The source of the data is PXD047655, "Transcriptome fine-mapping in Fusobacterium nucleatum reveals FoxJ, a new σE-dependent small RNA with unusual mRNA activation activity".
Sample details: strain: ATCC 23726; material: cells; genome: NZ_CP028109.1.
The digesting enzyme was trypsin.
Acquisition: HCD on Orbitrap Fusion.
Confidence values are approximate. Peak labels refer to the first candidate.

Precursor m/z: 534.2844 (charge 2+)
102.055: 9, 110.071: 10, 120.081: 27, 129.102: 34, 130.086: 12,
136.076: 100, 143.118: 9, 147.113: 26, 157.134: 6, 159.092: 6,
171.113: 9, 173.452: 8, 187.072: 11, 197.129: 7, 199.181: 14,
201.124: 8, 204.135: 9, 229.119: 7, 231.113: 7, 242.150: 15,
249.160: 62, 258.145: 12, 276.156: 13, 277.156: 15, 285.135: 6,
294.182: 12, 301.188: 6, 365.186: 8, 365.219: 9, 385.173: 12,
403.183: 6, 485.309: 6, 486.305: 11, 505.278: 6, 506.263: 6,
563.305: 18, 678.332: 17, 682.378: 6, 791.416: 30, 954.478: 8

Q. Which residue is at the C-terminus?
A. Lysine (K).

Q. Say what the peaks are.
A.
147.11 → y(1)
276.16 → y(2)
563.31 → y(5)
678.33 → y(6)
791.42 → y(7)
954.48 → y(8)
277.16 → b(2)
129.10 → y(1)-H2O
130.09 → y(1)-NH3
258.15 → y(2)-H2O
249.16 → a(2)
201.12 → int SI
229.12 → int LD
403.18 → int LDSS
102.06 → immonium E
136.08 → immonium Y

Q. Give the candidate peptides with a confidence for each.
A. LYLDSSIEK 0.99

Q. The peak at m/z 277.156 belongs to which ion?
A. m/z 277.156 = b(2); the first 2 residues (LY), charge 1+.

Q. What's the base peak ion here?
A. Peak at m/z 136.076, assigned immonium Y: the immonium ion of tyrosine.

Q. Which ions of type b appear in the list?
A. b2.